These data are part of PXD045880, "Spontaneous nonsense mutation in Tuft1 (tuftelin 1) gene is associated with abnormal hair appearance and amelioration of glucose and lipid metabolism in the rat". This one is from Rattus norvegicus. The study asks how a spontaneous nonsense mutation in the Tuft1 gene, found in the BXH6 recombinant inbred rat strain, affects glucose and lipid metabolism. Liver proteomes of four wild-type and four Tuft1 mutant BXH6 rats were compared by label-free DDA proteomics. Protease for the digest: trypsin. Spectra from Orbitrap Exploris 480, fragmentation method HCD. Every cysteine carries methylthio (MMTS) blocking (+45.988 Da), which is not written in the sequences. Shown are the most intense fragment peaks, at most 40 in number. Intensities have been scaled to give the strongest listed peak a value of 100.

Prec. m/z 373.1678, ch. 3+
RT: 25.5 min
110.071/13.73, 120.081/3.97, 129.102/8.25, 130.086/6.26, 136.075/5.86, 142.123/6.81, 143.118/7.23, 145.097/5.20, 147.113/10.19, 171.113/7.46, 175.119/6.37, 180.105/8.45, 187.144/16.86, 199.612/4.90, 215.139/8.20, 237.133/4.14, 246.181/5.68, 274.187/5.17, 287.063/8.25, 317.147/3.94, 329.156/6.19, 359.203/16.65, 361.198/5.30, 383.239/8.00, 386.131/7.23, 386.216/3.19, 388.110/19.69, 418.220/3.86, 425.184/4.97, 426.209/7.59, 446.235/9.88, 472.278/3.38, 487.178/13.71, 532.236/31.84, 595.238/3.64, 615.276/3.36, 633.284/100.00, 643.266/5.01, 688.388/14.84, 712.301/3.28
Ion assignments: [(175.12, "y1 +R"), (359.20, "y3 +PS"), (180.11, "y3++"), (446.24, "y4 +S"), (329.16, "b3 +GDR"), (426.21, "b4 +P")]
Plausible peptides:
1) GDRPPCSPSR (90%)
Elemental formula: C43H72N16O15S2
Monoisotopic mass: 1116.4804 Da
Backbone bonds with an ion: 5 of 9
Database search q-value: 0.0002
Residues whose order the peaks leave open: G1-R3, P5-C6, P8-S9